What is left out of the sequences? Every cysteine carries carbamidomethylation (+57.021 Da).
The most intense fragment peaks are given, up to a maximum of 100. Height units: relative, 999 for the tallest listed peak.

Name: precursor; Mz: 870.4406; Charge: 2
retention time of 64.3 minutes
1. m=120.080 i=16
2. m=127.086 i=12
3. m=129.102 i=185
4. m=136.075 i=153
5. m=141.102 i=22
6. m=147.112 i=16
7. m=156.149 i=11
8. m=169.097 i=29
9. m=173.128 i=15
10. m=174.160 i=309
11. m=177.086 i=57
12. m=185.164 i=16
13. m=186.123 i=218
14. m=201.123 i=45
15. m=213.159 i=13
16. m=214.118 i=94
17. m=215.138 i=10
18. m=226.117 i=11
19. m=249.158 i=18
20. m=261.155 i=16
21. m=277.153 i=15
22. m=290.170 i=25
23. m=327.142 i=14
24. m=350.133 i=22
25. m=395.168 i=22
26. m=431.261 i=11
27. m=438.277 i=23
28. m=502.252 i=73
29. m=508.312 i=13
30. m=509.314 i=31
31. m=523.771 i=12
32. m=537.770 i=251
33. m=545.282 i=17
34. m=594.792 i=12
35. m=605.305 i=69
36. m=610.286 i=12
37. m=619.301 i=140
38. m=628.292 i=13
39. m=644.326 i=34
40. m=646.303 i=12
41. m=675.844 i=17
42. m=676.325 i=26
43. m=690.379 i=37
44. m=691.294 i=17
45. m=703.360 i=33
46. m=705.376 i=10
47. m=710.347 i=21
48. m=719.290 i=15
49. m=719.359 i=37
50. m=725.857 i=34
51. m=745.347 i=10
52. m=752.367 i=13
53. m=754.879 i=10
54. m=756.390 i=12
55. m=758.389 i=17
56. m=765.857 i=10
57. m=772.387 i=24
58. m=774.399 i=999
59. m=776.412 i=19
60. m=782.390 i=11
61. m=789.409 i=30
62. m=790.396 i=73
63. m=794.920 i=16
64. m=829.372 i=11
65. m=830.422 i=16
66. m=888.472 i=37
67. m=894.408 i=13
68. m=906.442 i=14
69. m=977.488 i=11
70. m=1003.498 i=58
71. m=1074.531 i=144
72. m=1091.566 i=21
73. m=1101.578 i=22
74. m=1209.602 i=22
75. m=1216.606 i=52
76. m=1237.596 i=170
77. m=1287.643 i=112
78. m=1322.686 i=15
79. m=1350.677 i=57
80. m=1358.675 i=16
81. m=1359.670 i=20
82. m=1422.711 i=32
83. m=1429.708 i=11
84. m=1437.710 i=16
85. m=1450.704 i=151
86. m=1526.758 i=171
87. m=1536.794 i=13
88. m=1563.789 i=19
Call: NVPAGYRPFVDAYISA
Posterior probability: 99%
Modifications: none
Calculated mass: 1738.8679 Da
Matched intensity: 27%
Backbone bonds with an ion: 9 of 15
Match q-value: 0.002
Organism: Candida albicans
Ions assigned:
a2	186.123
y14	1526.758
immonium Y	136.075
b13	1450.704
b12	1287.643
b2	214.118
y2	177.086
b11	1216.606
b12 2+	644.326
b13 2+	725.857
a13	1422.711
y3	290.170
int. DAY	350.133
b10	1101.578
y12 isotope	1359.670
b14	1563.789
b7	758.389
int. PAGYR	545.282
y12	1358.675
immonium F	120.080
int. PAG	226.117
y13	1429.708
y14-H2O 2+	754.879

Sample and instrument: Sample: Candida albicans. Proteomic identification of proteins carried by extracellular vesicles isolated from 48-h biofilms of Candida albicans, used to study the vesicles' roles in caspofungin tolerance, biofilm detachment and proteolytic activity. The deposited run covers vesicles from strain SC5314. Recorded for this sample: strain: SC5314; material: biofilm-derived extracellular vesicles; medium: RPMI 1640 with HEPES; time: 48 h biofilm growth. The digesting enzyme was trypsin. Instrument for these spectra: Q Exactive HF.